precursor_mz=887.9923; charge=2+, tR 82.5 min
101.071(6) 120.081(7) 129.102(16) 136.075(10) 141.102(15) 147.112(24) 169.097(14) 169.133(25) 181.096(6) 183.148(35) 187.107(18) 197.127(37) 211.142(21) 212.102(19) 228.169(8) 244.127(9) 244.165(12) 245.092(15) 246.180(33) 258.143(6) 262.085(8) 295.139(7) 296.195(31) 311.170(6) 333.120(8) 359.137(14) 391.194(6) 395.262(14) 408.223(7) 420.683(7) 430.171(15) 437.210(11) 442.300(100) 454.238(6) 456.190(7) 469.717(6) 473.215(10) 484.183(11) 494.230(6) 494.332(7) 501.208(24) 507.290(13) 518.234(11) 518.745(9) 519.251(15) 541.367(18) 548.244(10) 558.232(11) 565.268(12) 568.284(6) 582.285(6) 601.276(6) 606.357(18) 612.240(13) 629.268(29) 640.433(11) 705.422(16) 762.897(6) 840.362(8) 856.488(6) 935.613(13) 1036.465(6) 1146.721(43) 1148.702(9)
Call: APM(+15.99)NAQPNPVVVVPVVK [0.99]
Modifications: oxidation on M3; Mass error: -6.2 ppm; Intensity explained: 60%; Backbone bonds with an ion: 10 of 16; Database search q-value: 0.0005; Measured neutral mass: 1773.970 Da; Stretches of unproven order: A1-P2, M3-N4, P7-N8, P9-V11, P14-V15
Annotation: y1 at 147.112, y2 at 246.180, y4 at 442.300, y5 at 541.367, y6 at 640.433, y9 at 935.613, y11 at 1146.721, b2 at 169.097, b4 at 430.171, b5 at 501.208, b6 at 629.268, b8 at 840.362, y1-H2O at 129.102, y2-H2O at 228.169, b5-CH4SO at 437.210, b5-NH3 at 484.183, b6-CH4SO at 565.268, b6-NH3 at 612.240, a2 at 141.102, a5 at 473.215, a6 at 601.276, internal-PVV at 296.195, internal-NPV at 311.170, internal-M(+15.99)NA at 333.120, internal-PM(+15.99)N at 359.137, internal-PVVV at 395.262, internal-PNPV at 408.223, internal-PVVVV at 494.332, internal-PNPVV at 507.290, internal-PM(+15.99)NAQ at 558.232, internal-PNPVVV at 606.357, Imm-Q at 101.071

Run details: Peptides were produced with trypsin as the protease. Fragmentation was carried out by HCD, with Q Exactive as the instrument.